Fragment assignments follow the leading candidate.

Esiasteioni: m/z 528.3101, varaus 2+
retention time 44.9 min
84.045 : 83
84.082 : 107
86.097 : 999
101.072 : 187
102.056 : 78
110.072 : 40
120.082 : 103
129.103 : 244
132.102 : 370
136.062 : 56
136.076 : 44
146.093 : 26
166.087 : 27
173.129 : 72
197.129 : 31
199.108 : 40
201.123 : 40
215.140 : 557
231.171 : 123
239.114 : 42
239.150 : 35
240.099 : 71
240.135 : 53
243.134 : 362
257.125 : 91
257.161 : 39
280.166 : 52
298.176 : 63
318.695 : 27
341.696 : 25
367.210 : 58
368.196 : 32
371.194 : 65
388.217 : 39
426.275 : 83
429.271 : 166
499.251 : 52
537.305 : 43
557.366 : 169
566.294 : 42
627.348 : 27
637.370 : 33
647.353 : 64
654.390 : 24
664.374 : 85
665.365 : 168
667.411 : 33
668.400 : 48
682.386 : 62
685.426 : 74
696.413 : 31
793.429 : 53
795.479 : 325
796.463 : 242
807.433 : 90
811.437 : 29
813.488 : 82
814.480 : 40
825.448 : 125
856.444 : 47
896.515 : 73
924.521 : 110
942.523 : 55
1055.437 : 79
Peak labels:
m/z 132.102: y(1)+
m/z 231.171: y(2)+
m/z 429.271: y(4)+
m/z 557.366: y(5)+
m/z 685.426: y(6)+
m/z 813.488: y(7)+
m/z 942.523: y(8)+
m/z 243.134: b(2)+
m/z 371.194: b(3)+
m/z 499.251: b(4)+
m/z 627.348: b(5)+
m/z 825.448: b(7)+
m/z 924.521: b(8)+
m/z 667.411: y(6)-H2O+
m/z 668.400: y(6)-NH3+
m/z 795.479: y(7)-H2O+
m/z 796.463: y(7)-NH3+
m/z 807.433: b(7)-H2O+
m/z 215.140: a(2)+
m/z 173.129: int TV-CO
m/z 199.108: int PT
m/z 201.123: int TV
m/z 257.125: int QQ
m/z 257.161: int QK
m/z 280.166: int PTV-H2O
m/z 298.176: int PTV
m/z 426.275: int KPTV
m/z 84.045: Imm-E-H2O
m/z 84.082: Imm-K-NH3
m/z 86.097: Imm-L/I
m/z 101.072: Imm-Q
m/z 102.056: Imm-E
Sequence: LEQQKPTVI (0.99)
Modifications: none
Elemental formula: C47H82N12O15
Calculated mass: 1054.6023 Da
Precursor mass error: +3.2 ppm
Share of listed intensity explained: 73%
Bond coverage: 7 of 8
Protein match: Nucleosome-remodeling factor subunit BPTF (BPTF, Q12830)
Position in protein: 2046-2054
Taxon: Homo sapiens
Observed mass: 1054.606 Da
Residues whose order the peaks leave open: P6-T7

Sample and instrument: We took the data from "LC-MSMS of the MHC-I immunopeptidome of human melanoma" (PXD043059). Source organism: Homo sapiens. Sample details: extract: MHC class I immunoprecipitated peptides. Enzyme field: none; sample not digested. Instrument = orbitrap.